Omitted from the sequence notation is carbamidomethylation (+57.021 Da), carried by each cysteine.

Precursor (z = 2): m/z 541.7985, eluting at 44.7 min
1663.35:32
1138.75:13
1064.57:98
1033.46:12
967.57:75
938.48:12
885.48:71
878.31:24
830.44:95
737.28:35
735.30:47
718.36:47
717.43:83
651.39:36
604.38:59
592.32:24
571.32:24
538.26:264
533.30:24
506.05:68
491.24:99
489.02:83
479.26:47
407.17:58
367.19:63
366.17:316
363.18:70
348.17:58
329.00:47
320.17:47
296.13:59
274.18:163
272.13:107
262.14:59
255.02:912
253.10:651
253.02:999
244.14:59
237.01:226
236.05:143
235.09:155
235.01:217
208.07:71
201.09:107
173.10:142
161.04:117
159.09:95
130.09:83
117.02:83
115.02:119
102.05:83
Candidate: DHILIQTDK (high, 99%)
Calculated mass: 1081.5768 Da
Intensity explained: 26%
Backbone bonds with an ion: 7 of 8
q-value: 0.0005
Taxon: Ornithodoros moubata
Measured neutral mass: 1081.582 Da
Assigned peaks:
262.14 y2
363.18 y3
491.24 y4
717.43 y6
967.57 y8
253.10 b2
366.17 b3
479.26 b4
130.09 y1-NH3
235.09 b2-H2O
348.17 b3-H2O
533.30 p-NH3^2

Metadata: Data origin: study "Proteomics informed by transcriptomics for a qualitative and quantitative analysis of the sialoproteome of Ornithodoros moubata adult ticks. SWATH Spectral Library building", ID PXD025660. Source species: Ornithodoros moubata. Conditions of this sample: material: saliva; time: adult, newly moulted, 4 months old; treatment: pilocarpine-stimulated salivation. The protein sample was treated with trypsin for digestion. These spectra were measured on TripleTOF 6600.